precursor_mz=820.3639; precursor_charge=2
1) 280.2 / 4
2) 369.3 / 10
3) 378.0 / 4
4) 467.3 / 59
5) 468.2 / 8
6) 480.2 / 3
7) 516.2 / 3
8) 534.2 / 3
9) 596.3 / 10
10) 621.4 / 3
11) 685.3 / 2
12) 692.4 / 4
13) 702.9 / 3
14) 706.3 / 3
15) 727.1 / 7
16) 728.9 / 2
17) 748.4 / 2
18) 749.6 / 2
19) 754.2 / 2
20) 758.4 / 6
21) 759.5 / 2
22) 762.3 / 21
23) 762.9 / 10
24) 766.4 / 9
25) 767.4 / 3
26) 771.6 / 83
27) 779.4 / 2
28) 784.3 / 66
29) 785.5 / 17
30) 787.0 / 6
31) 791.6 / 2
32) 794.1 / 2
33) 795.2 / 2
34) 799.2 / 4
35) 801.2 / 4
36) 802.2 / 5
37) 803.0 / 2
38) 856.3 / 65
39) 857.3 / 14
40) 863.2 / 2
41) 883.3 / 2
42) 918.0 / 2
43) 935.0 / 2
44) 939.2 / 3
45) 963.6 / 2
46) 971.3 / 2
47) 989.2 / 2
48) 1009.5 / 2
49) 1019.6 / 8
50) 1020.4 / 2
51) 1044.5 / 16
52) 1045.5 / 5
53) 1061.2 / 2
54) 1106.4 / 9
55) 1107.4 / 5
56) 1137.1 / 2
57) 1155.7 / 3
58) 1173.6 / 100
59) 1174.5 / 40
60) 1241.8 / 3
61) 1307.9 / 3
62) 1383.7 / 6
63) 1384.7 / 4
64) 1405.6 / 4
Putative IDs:
1. HPWLSYPYEPIS[Phospho]A - 99%
Modifications: phosphorylation on S12 | Precursor mass error: +0.8 ppm | Intensity explained: 82% | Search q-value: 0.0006 | Precursor neutral mass: 1638.713 Da | Order not fixed by the main ion series: H1-P2, W3-L4, P7-Y8, P10-I11, S12-A13
Marked peaks:
- y4-H3PO4, 369.3
- y4, 467.3
- y4 isotope, 468.2
- b4-H2O, 516.2
- b4, 534.2
- y5, 596.3
- b5, 621.4
- b12-H3PO4++, 727.1
- y7-H3PO4, 758.4
- b6-H2O, 766.4
- b6-H2O isotope, 767.4
- parent-H3PO4++, 771.6
- b6, 784.3
- b6 isotope, 785.5
- y7, 856.3
- y7 isotope, 857.3
- y8, 1019.6
- y8 isotope, 1020.4
- b8, 1044.5
- b8 isotope, 1045.5
- y9, 1106.4
- y9 isotope, 1107.4
- b9-H2O, 1155.7
- b9, 1173.6
- b9 isotope, 1174.5
- b11, 1383.7
- b11 isotope, 1384.7
- y11, 1405.6

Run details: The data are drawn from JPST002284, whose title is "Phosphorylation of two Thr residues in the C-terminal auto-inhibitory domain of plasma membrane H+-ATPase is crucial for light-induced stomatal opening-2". In terms of species, the sample is from Arabidopsis thaliana. Phosphoproteome analysis of Arabidopsis guard cell protoplasts from wild type and phot1-5 phot2-1 mutant, kept under red light with or without a blue light pulse. The aim is to find which H+-ATPase sites are phosphorylated in response to blue light in a phototropin-dependent way. The sample: material: guard cell protoplasts; extract: phosphopeptide enrichment (HAMMOC titania). Peptides were generated by digestion with trypsin. The mass spectrometer was LTQ Orbitrap. Fragments were measured at unit resolution, so match them within 0.5 m/z.